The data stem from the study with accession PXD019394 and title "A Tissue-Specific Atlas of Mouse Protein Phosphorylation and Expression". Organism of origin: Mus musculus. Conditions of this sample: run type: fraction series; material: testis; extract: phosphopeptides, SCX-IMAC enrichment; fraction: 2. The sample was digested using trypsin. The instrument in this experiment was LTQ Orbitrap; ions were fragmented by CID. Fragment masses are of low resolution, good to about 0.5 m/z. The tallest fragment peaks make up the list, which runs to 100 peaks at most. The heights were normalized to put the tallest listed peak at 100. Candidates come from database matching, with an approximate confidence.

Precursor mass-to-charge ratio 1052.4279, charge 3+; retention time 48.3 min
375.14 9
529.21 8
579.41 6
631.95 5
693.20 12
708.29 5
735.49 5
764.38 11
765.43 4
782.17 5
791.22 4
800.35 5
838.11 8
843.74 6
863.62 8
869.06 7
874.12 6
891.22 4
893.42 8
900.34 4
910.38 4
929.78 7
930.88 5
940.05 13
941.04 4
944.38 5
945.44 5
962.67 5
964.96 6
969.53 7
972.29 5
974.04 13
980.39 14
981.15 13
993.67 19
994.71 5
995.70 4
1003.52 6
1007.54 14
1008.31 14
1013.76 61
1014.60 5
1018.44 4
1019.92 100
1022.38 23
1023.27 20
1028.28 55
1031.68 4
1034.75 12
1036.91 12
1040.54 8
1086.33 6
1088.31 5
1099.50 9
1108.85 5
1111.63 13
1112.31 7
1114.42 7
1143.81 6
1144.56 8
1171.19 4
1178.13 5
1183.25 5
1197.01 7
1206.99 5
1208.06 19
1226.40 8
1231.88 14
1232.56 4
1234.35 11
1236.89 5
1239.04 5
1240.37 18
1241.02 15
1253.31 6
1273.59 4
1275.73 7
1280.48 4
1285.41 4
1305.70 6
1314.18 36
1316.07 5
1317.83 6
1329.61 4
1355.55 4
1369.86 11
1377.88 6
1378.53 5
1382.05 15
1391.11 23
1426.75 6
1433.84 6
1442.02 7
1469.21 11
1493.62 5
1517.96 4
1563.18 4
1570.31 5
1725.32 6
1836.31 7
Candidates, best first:
* ESLAQGPDAATADELSS(ph)LGS(ph)DSEANGFAER | 55%
* ESLAQGPDAATADELS(ph)SLGS(ph)DSEANGFAER | 20%
* ESLAQGPDAATADELS(ph)S(ph)LGSDSEANGFAER | 15%
* ESLAQGPDAATADELSS(ph)LGSDS(ph)EANGFAER | 5%
Protein match: TBC1 domain family member 10A (Tbc1d10a, P58802); Protein positions: 24-53; Species: Mus musculus; Precursor neutral mass: 3154.262 Da
Peak identities, assuming the first:
- 375.14: y3
- 579.41: y5
- 693.20: y6
- 764.38: y7
- 893.42: y8
- 980.39: y9
- 843.74: y15^2
- 900.34: y16^2
- 964.96: y17^2
- 1022.38: y18^2
- 1143.81: y21^2
- 1285.41: y24^2
- 1314.18: y25^2
- 529.21: b5
- 1112.31: b12
- 735.49: b15^2
- 1088.31: b21^2
- 1231.88: b24^2
- 1391.11: b27^2
- 1099.50: y20-H2O^2
- 1240.37: b25-H3PO4^2
- 1382.05: b27-H2O^2
- 1442.02: b29-H3PO4^2
- 1013.76: y18-H2O^2 or y18-NH3^2
- 1019.92: precursor-H3PO4^3
- 765.43: y7 isotope